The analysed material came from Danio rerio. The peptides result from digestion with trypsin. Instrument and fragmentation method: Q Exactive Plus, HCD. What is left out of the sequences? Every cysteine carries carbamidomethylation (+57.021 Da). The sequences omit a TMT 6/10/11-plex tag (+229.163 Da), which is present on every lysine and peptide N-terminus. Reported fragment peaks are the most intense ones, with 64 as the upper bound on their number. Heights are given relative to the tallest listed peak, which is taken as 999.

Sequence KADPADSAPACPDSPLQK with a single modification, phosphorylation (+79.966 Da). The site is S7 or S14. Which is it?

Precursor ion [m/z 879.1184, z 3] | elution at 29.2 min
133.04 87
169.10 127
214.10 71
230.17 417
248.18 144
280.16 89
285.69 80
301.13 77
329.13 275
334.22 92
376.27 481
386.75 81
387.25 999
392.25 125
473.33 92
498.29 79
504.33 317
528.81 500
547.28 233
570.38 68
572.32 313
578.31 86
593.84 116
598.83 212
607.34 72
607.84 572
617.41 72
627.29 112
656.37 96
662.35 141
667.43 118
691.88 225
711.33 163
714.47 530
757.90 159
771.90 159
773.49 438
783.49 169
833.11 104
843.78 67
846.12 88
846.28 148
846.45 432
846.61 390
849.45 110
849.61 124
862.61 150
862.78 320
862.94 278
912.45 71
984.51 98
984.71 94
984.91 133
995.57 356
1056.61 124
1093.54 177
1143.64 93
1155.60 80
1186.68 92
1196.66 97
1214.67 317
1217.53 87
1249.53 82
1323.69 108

So it is S14: KADPADSAPACPDS(ph)PLQK. A fit to b7 2+ at 572.32, b8 2+ at 607.84 and b8 at 1214.67 is obtained with S14 and not with S7.

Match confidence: 99%
Annotation: b3 2+ at 387.25; b8 2+ at 607.84; y4 at 714.47; b6 2+ at 528.81; y1 at 376.27; b3 at 773.49; parent-H3PO4 3+ at 846.45; intact tag at 230.17; y7-H3PO4 at 995.57; y2 at 504.33; b8 at 1214.67; b7 2+ at 572.32; int PAC at 329.13; y7 2+ at 547.28; b10 2+ at 691.88; b8-H2O 2+ at 598.83; y7 at 1093.54; y5-H3PO4 at 783.49; y10 2+ at 711.33; b11 2+ at 771.90; y10-H3PO4 2+ at 662.35; int PA at 169.10; y5-H3PO4 2+ at 392.25; b6 at 1056.61; y8 2+ at 627.29; y10-H3PO4 at 1323.69; b8-H2O at 1196.66; b9 2+ at 656.37; b7 at 1143.64; a8 at 1186.68; imm(C(cam)) at 133.04; y8-H3PO4 2+ at 578.31; y8-H3PO4 at 1155.60; y7-H3PO4 2+ at 498.29; y3 at 617.41; b14-H3PO4 2+ at 912.45